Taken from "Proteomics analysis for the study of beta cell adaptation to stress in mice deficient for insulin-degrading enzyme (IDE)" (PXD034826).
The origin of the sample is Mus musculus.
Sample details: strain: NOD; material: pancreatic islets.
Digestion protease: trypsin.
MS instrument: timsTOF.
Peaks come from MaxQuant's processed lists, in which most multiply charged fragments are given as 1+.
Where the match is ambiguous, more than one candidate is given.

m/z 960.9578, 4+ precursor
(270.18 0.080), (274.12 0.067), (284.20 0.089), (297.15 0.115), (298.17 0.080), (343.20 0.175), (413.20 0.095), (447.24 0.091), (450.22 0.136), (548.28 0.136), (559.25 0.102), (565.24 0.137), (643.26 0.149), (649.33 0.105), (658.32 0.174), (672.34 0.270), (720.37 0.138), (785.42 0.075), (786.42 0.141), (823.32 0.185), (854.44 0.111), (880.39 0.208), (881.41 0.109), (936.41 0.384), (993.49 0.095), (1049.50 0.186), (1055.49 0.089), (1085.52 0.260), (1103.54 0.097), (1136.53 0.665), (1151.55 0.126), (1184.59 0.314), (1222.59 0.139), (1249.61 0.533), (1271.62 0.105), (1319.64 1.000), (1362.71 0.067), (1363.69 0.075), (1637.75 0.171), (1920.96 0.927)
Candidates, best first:
1. (+57.02)-LATPAQFSETVSAVC(+57.02)LPTVDDDFPAGTLC(+57.02)ATTGWGK, 35%
Annotated peaks: int PAQ (297.15) | b3 (343.20) | int PTVD (413.20) | y4 (447.24) | y5 (548.28) | int PTVDDD (643.26) | y6 (649.33) | y7 (720.37) | b7 (786.42) | y8 (880.39) | y9 (993.49) | b10-H2O (1085.52) | b10 (1103.54) | y11 (1151.55) | b11-H2O (1184.59) | y12 (1222.59) | b12-H2O (1271.62) | y13 (1319.64)